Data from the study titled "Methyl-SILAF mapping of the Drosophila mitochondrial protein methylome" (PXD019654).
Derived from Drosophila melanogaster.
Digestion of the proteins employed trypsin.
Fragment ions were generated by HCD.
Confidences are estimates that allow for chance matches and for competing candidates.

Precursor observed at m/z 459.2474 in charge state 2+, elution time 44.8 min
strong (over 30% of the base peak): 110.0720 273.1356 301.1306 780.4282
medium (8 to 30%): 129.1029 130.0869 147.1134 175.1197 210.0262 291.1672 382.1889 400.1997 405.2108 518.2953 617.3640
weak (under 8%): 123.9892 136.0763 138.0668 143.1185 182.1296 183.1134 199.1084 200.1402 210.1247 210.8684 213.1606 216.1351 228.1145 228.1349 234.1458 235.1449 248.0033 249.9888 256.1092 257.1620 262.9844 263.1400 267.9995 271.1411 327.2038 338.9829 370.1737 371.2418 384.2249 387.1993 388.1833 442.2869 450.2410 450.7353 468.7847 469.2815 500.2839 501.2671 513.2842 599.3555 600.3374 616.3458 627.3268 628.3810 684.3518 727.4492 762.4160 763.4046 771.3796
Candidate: HYVLNGSK (confidence 50%); alternatively HYVINGSK (confidence 50%)
I/L variants: identical fragment masses.
Measured neutral mass: 916.480 Da
Explained peaks under the best match: 147.1134 y1 | 234.1458 y2 | 291.1672 y3 | 405.2108 y4 | 518.2953 y5 | 617.3640 y6 | 780.4282 y7 | 301.1306 b2 | 400.1997 b3 | 513.2842 b4 | 627.3268 b5 | 684.3518 b6 | 771.3796 b7 | 129.1029 y1-H2O | 130.0869 y1-NH3 | 216.1351 y2-H2O | 387.1993 y4-H2O | 388.1833 y4-NH3 | 500.2839 y5-H2O | 501.2671 y5-NH3 | 599.3555 y6-H2O | 600.3374 y6-NH3 | 762.4160 y7-H2O | 763.4046 y7-NH3 | 382.1889 b3-H2O | 273.1356 a2 | 450.2410 prec-H2O²⁺ | 450.7353 prec-NH3²⁺ | 200.1402 int. LN-CO | 213.1606 int. VL | 228.1349 int. LN | 235.1449 int. YV-CO | 263.1400 int. YV | 327.2038 int. VLN | 384.2249 int. VLNG | 110.0720 immonium H | 136.0763 immonium Y